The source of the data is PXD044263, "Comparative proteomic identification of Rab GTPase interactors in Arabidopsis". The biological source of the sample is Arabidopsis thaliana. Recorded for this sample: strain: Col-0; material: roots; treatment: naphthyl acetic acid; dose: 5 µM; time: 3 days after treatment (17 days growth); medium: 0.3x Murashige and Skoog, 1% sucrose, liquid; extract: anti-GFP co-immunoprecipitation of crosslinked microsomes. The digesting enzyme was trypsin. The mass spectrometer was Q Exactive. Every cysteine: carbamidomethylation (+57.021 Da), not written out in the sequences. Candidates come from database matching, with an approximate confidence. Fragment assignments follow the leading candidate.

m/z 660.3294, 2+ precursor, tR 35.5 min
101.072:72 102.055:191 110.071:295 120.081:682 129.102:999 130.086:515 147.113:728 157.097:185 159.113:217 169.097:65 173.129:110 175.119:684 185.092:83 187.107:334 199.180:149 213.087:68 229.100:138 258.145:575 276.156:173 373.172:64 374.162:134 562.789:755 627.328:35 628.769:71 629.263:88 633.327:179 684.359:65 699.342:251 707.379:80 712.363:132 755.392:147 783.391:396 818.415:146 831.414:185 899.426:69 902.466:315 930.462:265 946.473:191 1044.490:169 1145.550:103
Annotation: 102.055 -> E immonium, 120.081 -> F immonium, 129.102 -> y1-H2O, 130.086 -> y1-NH3, 147.113 -> y1, 258.145 -> y2-H2O, 276.156 -> y2, 373.172 -> y3-NH3, 374.162 -> b3, 684.359 -> a7, 712.363 -> b7, 783.391 -> b8, 902.466 -> a9, 930.462 -> b9, 1044.490 -> b10
Assignment: CGRPAGIAFNEK, high, 99%
PTMs: only the fixed ones; Chemical formula: C56H90N18O17S; Calculated monoisotopic mass: 1318.6452 Da; Error: -0.7 ppm; Intensity explained: 53%; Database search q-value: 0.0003; Precursor neutral mass: 1318.644 Da